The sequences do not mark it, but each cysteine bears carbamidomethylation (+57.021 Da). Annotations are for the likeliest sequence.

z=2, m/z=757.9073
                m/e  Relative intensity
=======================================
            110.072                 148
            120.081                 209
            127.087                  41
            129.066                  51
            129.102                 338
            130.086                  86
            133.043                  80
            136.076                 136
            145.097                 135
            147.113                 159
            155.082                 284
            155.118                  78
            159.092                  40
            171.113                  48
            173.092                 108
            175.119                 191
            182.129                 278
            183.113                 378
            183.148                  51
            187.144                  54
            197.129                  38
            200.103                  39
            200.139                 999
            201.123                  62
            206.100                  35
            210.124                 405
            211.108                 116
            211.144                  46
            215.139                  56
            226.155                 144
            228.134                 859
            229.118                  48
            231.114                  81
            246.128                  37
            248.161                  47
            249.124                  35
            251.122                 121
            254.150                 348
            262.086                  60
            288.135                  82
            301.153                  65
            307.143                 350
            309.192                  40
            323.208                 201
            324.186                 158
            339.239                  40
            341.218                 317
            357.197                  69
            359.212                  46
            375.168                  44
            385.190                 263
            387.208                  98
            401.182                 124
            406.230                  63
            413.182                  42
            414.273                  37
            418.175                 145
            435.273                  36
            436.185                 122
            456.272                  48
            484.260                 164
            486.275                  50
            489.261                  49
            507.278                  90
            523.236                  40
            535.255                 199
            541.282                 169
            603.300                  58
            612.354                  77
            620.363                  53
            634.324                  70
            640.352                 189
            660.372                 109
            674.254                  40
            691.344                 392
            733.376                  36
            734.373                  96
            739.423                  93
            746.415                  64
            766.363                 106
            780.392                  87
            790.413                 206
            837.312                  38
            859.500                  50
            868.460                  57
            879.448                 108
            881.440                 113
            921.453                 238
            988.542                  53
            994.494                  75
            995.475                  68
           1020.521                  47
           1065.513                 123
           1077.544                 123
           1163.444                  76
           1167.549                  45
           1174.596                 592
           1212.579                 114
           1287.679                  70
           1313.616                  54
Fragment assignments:
127.087  int PG-CO
129.102  y1-H2O+
130.086  y1-NH3+
133.043  immonium C(cam)
147.113  y1+
155.082  int PG
183.148  int LP-CO
200.139  a2+
201.123  int VE-CO
210.124  b2-H2O+
211.108  b2-NH3+
211.144  int LP
228.134  b2+
229.118  int VE
231.114  int VM
254.150  int PGV
307.143  y2+
323.208  b3-H2O+
341.218  b3+
385.190  int PGVM
387.208  int GVMV
418.175  y3-H2O+
436.185  y3+
484.260  int PGVMV
535.255  y4+
541.282  int PGVMVG
634.324  y5+
691.344  y6+
790.413  y7+
921.453  y8+
1020.521  y9+
1077.544  y10+
1174.596  y11+
1287.679  y12+
Sequence: QVLPGVMVGVVECK, probability 99%
Elemental formula: C66H115N17O19S2; Intensity explained: 58%; Backbone bonds with an ion: 12 of 13; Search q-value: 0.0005; Precursor neutral mass: 1513.800 Da; Residues whose order the peaks leave open: Q1-V2

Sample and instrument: The study's record names Spodoptera frugiperda and Trichoplusia ni. Recorded for this sample: strain: Sf21; material: cells; extract: tryptic peptides, high pH reversed-phase prefractionated; method: MaxQuant Andromeda peak list, HCD FTMS. Digestion: trypsin. The peak lists were processed by MaxQuant, which moves fragments of known charge to their 1+ m/z.